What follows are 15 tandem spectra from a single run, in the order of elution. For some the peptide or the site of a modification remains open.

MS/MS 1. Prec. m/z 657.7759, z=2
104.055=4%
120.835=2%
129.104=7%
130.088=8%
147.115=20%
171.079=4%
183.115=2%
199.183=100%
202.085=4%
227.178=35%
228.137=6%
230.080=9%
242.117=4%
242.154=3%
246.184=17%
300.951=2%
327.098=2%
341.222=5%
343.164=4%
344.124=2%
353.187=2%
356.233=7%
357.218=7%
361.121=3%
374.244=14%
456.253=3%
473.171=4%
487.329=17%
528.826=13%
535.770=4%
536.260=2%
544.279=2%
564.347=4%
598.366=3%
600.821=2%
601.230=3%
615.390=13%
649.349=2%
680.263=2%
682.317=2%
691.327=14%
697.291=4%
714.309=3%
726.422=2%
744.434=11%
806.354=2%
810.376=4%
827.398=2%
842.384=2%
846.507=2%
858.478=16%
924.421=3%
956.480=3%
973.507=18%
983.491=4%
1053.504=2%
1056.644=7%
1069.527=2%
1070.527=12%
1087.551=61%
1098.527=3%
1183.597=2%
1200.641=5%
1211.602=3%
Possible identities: {"MNDFDPSNMSR via the M+1 peak": "unlikely, 35%", "something unlisted": "likely, 65%"}
Neutral mass: 1313.537 Da (M+1 peak)
Annotated peaks: 104.055 immonium M; 361.121 b3; 691.327 y6; 806.354 y7

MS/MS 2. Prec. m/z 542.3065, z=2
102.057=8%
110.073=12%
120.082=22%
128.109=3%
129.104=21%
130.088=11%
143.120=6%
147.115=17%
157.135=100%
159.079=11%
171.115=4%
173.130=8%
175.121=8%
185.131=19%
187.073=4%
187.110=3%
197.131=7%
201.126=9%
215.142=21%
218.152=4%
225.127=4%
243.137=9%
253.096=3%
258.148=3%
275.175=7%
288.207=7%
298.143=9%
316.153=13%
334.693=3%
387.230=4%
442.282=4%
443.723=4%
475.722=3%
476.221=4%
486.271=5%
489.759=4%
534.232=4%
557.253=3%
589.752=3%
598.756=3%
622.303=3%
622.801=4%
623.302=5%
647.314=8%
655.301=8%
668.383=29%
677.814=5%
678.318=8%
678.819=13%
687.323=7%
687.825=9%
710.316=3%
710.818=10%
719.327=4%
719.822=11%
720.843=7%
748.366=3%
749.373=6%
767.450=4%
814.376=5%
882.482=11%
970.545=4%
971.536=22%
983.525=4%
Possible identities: {"VTDVPEIGPR via the M+1 peak": "confident, 99%"}
Neutral mass: 1082.598 Da (M+1 peak)
Annotated peaks: 102.057 immonium E; 173.130 a2; 175.121 y1; 201.126 b2; 298.143 b3-18; 316.153 b3; 334.693 y6^2; 442.282 y4; 623.302 b6-18; 668.383 y6; 767.450 y7; 882.482 y8; 983.525 y9

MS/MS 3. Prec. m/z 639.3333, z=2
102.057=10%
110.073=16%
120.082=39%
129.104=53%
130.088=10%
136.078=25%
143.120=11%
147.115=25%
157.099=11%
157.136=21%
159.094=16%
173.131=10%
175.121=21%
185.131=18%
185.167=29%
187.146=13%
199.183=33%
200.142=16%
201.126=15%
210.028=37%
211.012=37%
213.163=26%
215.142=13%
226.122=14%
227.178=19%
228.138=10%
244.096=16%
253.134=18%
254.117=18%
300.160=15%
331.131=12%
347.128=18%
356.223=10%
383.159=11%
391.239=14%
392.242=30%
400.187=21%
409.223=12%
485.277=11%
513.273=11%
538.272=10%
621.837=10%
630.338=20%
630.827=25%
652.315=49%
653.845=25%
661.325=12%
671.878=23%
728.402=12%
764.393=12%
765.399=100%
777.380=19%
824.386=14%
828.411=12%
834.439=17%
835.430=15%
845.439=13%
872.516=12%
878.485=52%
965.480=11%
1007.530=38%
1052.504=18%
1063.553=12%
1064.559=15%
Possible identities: {"(+27.99)-KNEIINEYAR": "likely, 75%", "K(+27.99)NEIINEYAR": "unlikely, 10%", "something unlisted": "unlikely, 15%"}
Neutral mass: 1276.652 Da
Annotated peaks, taking the likeliest candidate: 102.057 immonium E; 129.104 a1; 136.078 immonium Y; 157.099 b1; 175.121 y1; 253.134 b2-18; 254.117 b2-17; 356.223 internal EII; 383.159 b3-17; 400.187 b3; 409.223 y3; 485.277 a4; 513.273 b4; 538.272 y4; 630.338 parent-18^2; 630.827 parent-17^2; 652.315 y5; 765.399 y6; 878.485 y7; 1007.530 y8

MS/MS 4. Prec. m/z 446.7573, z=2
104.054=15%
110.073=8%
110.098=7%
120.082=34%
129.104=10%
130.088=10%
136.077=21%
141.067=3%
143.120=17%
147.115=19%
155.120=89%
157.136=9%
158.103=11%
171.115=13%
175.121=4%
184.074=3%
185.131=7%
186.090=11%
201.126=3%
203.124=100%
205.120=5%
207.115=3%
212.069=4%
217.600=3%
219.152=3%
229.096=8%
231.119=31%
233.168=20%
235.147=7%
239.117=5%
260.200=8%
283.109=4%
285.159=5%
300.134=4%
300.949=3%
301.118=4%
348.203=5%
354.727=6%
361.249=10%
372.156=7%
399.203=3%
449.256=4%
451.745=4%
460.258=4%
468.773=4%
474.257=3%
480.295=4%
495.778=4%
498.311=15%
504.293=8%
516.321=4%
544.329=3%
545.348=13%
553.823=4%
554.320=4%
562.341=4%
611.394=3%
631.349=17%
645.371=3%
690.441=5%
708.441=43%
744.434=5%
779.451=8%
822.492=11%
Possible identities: {"FIDANALK via the M+1 peak": "probable, 90%"}
Source protein: NAD(P)/FAD-dependent oxidoreductase (KIJ07_01165, A0ABS7V1U9); Residues: 113-120; Taxon: Leuconostoc gelidum; Neutral mass: 891.500 Da (M+1 peak)
Annotated peaks: 120.082 immonium F; 129.104 y1-18; 130.088 y1-17; 147.115 y1; 233.168 a2; 260.200 y2; 516.321 y5; 631.349 y6; 744.434 y7

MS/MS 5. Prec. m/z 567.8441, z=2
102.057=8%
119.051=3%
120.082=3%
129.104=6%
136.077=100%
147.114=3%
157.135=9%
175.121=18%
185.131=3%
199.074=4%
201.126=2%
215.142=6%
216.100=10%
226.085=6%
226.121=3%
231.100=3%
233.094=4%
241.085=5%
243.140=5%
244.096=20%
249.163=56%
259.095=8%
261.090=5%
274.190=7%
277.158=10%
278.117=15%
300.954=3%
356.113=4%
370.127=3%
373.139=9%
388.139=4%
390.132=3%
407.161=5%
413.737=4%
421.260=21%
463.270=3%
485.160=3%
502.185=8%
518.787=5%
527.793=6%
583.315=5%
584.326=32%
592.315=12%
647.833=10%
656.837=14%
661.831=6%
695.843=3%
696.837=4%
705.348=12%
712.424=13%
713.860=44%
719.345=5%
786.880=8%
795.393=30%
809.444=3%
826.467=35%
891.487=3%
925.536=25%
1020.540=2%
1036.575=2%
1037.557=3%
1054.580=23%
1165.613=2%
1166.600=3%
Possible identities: no reliable match
Neutral mass: 1133.674 Da

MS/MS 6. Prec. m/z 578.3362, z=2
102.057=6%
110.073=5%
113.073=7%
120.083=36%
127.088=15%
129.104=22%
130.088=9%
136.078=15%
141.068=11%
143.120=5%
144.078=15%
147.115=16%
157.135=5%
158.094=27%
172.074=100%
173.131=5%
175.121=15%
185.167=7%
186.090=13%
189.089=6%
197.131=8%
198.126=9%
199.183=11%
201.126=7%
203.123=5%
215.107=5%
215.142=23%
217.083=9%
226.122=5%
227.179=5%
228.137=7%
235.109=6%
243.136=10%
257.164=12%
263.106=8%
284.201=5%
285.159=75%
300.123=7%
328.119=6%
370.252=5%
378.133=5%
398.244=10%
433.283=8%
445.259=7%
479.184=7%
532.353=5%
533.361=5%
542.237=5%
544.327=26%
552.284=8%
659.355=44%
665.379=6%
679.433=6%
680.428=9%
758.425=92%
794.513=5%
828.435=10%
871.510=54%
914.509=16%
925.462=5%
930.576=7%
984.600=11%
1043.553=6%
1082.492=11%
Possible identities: {"(+57.02)-GGLIVDVNGVR": "likely, 70%", "something unlisted": "unlikely, 30%"}
Neutral mass: 1154.658 Da
Annotated peaks: 144.078 a2; 158.094 y1-17; 172.074 b2; 175.121 y1; 199.183 internal LI-28; 215.107 internal VD; 227.179 internal LI; 257.164 a3; 284.201 internal GLI; 285.159 b3; 370.252 a4; 398.244 b4; 445.259 y4; 544.327 y5; 659.355 y6; 758.425 y7; 871.510 y8; 984.600 y9

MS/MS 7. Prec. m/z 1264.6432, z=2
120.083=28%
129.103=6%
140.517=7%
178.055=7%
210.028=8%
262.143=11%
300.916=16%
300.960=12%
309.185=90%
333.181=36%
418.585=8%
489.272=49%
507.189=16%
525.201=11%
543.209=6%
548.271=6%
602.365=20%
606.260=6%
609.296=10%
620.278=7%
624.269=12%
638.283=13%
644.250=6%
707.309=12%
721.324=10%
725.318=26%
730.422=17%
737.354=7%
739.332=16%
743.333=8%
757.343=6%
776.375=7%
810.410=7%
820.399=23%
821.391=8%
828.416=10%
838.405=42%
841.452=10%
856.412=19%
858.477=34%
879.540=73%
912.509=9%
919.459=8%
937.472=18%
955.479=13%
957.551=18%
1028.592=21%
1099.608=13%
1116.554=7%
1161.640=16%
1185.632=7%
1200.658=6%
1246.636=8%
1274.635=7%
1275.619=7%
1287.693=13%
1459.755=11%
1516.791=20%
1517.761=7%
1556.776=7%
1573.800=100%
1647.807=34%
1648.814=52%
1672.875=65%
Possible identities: {"VTEN(-17.03)GGTTIVGGGDSTAAVQQLGVADK": "likely, 65%", "something unlisted": "unlikely, 35%"}
Neutral mass: 2527.272 Da
Annotated peaks: 129.103 y1-18; 262.143 y2; 333.181 y3; 489.272 y5; 602.365 y6; 624.269 b7-18; 725.318 b8-18; 730.422 y7; 743.333 b8; 828.416 y18-17^2; 838.405 b9-18; 841.452 y8-17; 856.412 b9; 858.477 y8; 937.472 b10-18; 955.479 b10; 957.551 y9; 1028.592 y10; 1099.608 y11; 1200.658 y12; 1287.693 y13; 1459.755 y15; 1516.791 y16; 1556.776 y17-17; 1573.800 y17; 1672.875 y18

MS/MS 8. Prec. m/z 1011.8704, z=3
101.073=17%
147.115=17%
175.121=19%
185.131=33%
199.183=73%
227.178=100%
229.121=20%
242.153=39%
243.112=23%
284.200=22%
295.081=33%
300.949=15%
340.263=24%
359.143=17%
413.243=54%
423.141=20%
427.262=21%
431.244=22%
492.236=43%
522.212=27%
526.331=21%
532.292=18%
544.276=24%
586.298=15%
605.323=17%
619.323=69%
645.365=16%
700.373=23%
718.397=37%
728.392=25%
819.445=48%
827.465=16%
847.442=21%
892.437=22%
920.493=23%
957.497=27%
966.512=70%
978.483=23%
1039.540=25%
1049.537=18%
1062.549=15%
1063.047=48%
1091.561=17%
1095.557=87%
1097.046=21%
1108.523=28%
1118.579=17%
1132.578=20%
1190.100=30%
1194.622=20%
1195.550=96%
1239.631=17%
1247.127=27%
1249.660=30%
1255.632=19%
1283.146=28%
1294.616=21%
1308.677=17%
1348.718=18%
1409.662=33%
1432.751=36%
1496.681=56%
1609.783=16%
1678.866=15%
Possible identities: {"IILQSVDAN(+0.98)GKVDPTATNVEFTVSTGAQR via the M+1 peak": "probable, 90%"}
Neutral mass: 3032.589 Da (M+1 peak)
Annotated peaks: 101.073 immonium Q; 175.121 y1; 199.183 a2; 227.178 b2; 340.263 b3; 431.244 y4; 532.292 y5; 619.323 y6; 700.373 y7-18; 718.397 y7; 819.445 y8; 966.512 y9; 1039.540 y20^2; 1095.557 y10; 1097.046 y21^2; 1132.578 y22^2; 1190.100 y23^2; 1194.622 y11; 1239.631 y24^2; 1283.146 y25^2; 1308.677 y12; 1678.866 y16

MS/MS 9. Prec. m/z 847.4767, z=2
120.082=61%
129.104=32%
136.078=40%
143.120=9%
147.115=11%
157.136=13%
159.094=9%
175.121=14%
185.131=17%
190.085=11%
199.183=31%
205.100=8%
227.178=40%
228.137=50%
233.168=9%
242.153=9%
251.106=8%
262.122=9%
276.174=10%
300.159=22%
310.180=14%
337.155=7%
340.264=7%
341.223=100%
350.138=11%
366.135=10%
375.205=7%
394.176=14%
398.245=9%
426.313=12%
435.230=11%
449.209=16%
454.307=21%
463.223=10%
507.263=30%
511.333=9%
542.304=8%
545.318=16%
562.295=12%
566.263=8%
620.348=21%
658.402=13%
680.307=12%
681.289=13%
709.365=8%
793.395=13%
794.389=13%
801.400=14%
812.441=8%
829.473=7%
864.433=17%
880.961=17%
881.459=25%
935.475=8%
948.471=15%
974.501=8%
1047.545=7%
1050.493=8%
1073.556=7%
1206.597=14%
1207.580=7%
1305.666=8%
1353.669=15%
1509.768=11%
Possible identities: unassigned
Neutral mass: 1692.939 Da

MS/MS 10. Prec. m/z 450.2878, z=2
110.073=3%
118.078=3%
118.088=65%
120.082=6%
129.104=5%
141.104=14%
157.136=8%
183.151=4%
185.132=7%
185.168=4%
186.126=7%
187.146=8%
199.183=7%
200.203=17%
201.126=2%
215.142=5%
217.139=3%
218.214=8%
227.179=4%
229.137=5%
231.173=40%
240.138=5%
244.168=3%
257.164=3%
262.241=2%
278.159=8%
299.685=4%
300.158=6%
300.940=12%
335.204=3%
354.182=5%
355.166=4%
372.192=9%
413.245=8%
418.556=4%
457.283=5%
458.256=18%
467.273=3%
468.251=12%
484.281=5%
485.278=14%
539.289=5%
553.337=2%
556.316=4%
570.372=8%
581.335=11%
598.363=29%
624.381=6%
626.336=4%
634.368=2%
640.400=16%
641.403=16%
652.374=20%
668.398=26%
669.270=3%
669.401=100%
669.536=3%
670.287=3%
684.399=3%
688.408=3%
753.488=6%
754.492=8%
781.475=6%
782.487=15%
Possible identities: {"(+57.02)-KADLLALV": "likely, 75%", "K(+57.02)ADLLALV": "unlikely, 10%"}
Neutral mass: 898.561 Da
Annotated peaks, taking the likeliest candidate: 118.088 y1; 157.136 internal LA-28; 185.132 internal LA; 186.126 b1; 199.183 internal LL-28; 227.179 internal LL; 231.173 y2; 240.138 b2-17; 257.164 b2; 299.685 b5^2; 300.158 internal ADL; 335.204 b6^2; 354.182 b3-18; 355.166 b3-17; 372.192 b3; 413.245 internal ADLL; 457.283 a4; 468.251 b4-17; 485.278 b4; 581.335 b5-17; 598.363 b5; 641.403 a6; 652.374 b6-17; 669.401 b6; 754.492 a7; 782.487 b7

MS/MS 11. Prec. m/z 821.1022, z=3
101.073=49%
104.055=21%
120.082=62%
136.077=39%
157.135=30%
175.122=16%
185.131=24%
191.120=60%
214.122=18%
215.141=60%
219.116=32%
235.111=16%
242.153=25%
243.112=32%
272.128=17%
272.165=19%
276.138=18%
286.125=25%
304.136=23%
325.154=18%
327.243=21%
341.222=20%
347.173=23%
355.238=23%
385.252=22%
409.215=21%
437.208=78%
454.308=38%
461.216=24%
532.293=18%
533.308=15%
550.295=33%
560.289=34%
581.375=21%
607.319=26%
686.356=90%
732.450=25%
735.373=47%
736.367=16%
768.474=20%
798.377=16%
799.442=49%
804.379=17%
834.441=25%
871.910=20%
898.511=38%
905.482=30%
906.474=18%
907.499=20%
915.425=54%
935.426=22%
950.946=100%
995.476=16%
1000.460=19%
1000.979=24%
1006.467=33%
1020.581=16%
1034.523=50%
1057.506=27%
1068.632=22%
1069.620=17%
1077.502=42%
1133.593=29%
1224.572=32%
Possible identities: {"DVAHFKPM(+15.99)IEQQLANLVYEAK via the M+1 peak": "possible, 50%", "something unlisted": "possible, 50%"}
Neutral mass: 2460.285 Da (M+1 peak)
Annotated peaks: 104.055 immonium M; 120.082 immonium F; 136.077 immonium Y; 907.499 y8; 1020.581 y9

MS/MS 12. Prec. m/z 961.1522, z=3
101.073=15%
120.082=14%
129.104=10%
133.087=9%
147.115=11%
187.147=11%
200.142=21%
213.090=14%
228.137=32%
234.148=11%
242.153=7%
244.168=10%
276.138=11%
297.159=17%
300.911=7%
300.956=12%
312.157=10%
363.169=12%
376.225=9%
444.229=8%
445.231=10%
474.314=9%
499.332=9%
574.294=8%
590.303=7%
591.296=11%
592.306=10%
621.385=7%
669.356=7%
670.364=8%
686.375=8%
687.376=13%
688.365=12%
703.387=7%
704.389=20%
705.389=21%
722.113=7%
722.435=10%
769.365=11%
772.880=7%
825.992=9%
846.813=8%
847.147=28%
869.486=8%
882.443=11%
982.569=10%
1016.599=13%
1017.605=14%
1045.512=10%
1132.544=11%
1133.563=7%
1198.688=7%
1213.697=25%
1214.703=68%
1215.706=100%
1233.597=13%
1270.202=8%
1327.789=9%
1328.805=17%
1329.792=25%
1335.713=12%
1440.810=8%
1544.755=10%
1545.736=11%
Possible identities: {"KFVVFTLQDEQPDVTSYIDFMTQK via the M+2 peak": "likely, 80%", "something unlisted": "unlikely, 20%"}
Neutral mass: 2880.435 Da (M+2 peak)
Annotated peaks: 101.073 immonium Q; 120.082 immonium F; 129.104 y1-18; 147.115 y1; 376.225 y3; 474.314 b4; 621.385 b5; 722.435 b6; 769.365 y6; 772.880 y13^2; 882.443 y7; 1045.512 y8; 1132.544 y9; 1233.597 y10; 1335.713 b11; 1544.755 y13

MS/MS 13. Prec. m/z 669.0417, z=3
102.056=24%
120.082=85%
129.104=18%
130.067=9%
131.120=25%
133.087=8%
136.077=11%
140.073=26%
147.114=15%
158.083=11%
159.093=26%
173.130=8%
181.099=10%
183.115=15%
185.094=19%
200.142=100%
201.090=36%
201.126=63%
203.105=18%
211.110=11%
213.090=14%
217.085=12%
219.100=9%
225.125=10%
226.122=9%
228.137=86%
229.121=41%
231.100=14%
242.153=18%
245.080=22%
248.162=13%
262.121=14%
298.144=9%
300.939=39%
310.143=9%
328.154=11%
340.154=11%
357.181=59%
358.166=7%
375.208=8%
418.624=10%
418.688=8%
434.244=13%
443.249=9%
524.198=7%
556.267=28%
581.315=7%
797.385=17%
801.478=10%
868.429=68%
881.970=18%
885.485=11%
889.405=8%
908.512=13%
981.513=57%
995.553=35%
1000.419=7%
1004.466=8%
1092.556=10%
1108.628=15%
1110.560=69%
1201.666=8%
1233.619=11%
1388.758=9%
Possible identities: {"LQGGFIWDWVDQGLLKK via the M+2 peak": "unlikely, 35%", "something unlisted": "likely, 65%"}
Neutral mass: 2004.103 Da (M+2 peak)
Annotated peaks: 120.082 immonium F; 129.104 y1-18; 147.114 y1; 159.093 immonium W; 225.125 b2-17; 242.153 b2; 801.478 y7; 1201.666 y10

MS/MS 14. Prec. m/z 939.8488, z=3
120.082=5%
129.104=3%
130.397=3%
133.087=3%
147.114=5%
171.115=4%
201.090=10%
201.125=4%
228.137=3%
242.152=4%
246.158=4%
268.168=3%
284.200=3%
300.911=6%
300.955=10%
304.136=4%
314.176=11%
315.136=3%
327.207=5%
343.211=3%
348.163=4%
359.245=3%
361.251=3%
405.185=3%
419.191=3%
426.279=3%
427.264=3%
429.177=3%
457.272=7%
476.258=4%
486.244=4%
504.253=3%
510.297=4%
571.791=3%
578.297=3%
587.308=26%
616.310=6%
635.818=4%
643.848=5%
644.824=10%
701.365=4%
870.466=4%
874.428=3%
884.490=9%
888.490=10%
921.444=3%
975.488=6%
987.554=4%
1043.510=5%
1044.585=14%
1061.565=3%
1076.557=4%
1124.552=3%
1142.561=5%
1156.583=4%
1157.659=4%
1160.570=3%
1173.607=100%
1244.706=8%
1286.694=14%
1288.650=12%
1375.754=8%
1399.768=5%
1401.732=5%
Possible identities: {"EAILTTEDSTVAGLLIPTNEELM(+15.99)IAR via the M+1 peak": "possible, 55%", "EAILTTEDSTVAGLLIP(+15.99)TNEELMIAR via the M+1 peak": "unlikely, 15%", "something unlisted": "unlikely, 30%"}
Neutral mass: 2816.525 Da (M+1 peak)
Annotated peaks, taking the likeliest candidate: 201.090 b2; 246.158 y2; 314.176 b3; 359.245 y3; 427.264 b4; 510.297 b5-18; 1043.510 b10-18; 1142.561 b11-18; 1160.570 b11; 1288.650 b13; 1401.732 b14

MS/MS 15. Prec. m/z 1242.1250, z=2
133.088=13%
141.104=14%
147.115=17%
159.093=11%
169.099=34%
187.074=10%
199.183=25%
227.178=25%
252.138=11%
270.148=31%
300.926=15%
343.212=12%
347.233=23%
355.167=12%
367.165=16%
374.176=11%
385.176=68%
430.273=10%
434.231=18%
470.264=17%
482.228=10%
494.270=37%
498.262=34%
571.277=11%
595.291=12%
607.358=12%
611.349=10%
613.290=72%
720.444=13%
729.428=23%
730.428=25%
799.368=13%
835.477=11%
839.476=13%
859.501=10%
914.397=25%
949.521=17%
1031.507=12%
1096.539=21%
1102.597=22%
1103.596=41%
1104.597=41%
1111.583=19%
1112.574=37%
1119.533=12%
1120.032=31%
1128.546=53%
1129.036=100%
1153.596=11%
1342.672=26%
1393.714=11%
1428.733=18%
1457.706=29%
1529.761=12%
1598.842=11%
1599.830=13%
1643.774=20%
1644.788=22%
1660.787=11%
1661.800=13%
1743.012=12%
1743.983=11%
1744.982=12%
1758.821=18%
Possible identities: {"ILPATDLDWDTEYNDLIM(+15.99)SIK via the M+1 peak": "confident, 99%"}
Source protein: Gamma-glutamyl phosphate reductase (proA, A0AB35FXQ0); Residues: 299-319; Taxon: Leuconostoc gelidum; Neutral mass: 2482.235 Da (M+1 peak)
Annotated peaks: 147.115 y1; 159.093 immonium W; 199.183 a2; 227.178 b2; 252.138 internal PAT-18; 270.148 internal PAT; 347.233 y3; 385.176 internal PATD; 430.273 y4-64; 494.270 y4; 498.262 internal PATDL; 607.358 y5; 611.349 b6; 613.290 internal PATDLD; 720.444 y6; 835.477 y7; 949.521 y8; 1096.539 y19-64^2; 1112.574 y9; 1119.533 y19-18^2; 1120.032 y19-17^2; 1128.546 y19^2; 1342.672 y11; 1457.706 y12; 1643.774 y13; 1644.788 y13 M+1; 1758.821 y14

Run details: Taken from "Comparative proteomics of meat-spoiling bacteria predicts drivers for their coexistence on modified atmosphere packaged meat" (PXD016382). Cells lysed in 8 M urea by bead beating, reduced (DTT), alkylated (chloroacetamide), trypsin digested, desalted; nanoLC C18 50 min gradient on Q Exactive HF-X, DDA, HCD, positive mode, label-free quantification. The sample: material: bacterial cells; medium: meat simulation medium; time: exponential growth phase. Cleaved with trypsin. Fragmentation: HCD; instrument: Q Exactive HF-X.